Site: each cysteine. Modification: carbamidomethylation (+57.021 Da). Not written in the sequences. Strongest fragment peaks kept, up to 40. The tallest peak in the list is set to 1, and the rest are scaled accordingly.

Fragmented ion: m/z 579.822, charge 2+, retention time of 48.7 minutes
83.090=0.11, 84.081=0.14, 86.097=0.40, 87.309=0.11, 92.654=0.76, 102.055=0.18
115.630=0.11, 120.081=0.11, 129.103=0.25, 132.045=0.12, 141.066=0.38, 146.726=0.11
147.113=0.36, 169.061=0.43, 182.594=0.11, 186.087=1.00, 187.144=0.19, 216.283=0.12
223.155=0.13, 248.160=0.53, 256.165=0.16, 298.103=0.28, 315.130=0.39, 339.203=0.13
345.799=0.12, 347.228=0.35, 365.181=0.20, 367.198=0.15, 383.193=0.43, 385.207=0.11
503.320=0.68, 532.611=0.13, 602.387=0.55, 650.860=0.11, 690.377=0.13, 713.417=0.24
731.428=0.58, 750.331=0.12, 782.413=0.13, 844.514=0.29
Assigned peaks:
| m/z | ion |
|---|---|
| 147.113 | y1 +K |
| 248.160 | y2 +T |
| 347.228 | y3 +V |
| 503.320 | y5 +GV |
| 602.387 | y6 +V |
| 731.428 | y7 +E |
| 844.514 | y8 +L |
| 186.087 | b2 +AN |
| 315.130 | b3 +E |
| 129.103 | y1-18 |
| 713.417 | y7-18 |
| 169.061 | b2-17 |
| 298.103 | b3-17 |
| 256.165 | VGV internal |
| 385.207 | EVGV internal |
| 84.081 | Imm-K-17 |
| 86.097 | Imm-L/I |
| 102.055 | Imm-E |
ID: ANELEVGVVTK
P(correct): 99%
PTMs: none; Elemental formula: C50H87N13O18; Bonds covered: 8 of 10; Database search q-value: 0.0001; Organism: Sparus aurata; Precursor neutral mass: 1157.629 Da

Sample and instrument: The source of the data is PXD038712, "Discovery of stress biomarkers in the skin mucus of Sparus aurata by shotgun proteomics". Sample: Sparus aurata. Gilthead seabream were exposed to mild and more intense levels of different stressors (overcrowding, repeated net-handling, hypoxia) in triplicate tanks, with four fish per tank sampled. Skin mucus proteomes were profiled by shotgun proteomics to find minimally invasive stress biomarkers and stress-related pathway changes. The sample: material: skin mucus; treatment: hypoxia. The sample was digested using trypsin. Instrument of acquisition: Q Exactive.